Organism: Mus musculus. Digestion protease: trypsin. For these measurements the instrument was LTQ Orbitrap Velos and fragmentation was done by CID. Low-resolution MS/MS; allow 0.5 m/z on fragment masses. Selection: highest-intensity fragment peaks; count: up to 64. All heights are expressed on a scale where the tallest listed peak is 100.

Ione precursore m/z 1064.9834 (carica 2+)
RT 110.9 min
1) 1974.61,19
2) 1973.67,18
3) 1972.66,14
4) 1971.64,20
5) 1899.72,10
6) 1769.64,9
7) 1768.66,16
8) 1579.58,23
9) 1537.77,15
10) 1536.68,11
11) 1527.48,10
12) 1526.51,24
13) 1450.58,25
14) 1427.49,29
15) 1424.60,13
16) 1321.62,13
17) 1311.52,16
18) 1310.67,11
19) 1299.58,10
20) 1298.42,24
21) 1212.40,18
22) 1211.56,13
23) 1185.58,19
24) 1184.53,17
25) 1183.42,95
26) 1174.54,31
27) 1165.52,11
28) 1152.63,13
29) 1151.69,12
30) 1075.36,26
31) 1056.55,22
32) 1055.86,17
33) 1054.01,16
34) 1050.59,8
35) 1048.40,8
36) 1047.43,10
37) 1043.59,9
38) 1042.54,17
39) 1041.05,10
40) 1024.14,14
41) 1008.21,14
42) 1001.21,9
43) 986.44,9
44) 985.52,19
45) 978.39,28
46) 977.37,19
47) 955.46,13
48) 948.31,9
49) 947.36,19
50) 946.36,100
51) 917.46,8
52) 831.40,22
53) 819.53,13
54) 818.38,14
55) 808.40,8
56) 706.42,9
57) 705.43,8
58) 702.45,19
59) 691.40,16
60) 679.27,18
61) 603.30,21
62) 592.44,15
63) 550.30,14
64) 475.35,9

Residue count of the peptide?
14 residues in total.

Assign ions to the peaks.
550.30 → y3
679.27 → y4
808.40 → y5
955.46 → y6
1183.42 → y8
592.44 → y8²⁺
1298.42 → y9
1427.49 → y10
1526.51 → y11
1768.66 → y13
475.35 → b2
603.30 → b3
702.45 → b4
831.40 → b5
946.36 → b6
1075.36 → b7
1174.54 → b8
1321.62 → b9
1450.58 → b10
1579.58 → b11
1055.86 → precursor-H2O²⁺
947.36 → b6 isotope
1184.53 → y8 isotope
1299.58 → y9 isotope
1527.48 → y11 isotope
1769.64 → y13 isotope

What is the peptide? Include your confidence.
- (+229.16)-MNQVEDEVFEEFC(+125.05)R, probability 0.99

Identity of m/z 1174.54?
The peak at m/z 1174.54 is the ion b8, which here means the first 8 residues (MNQVEDEV), charge 1+.

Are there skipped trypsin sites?
Missed sites: 0.

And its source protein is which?
Structural maintenance of chromosomes protein 1A (Smc1a, Q9CU62), residues 769 to 782.

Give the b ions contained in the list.
b2, b3, b4, b5, b6, b7, b8, b9, b10 and b11.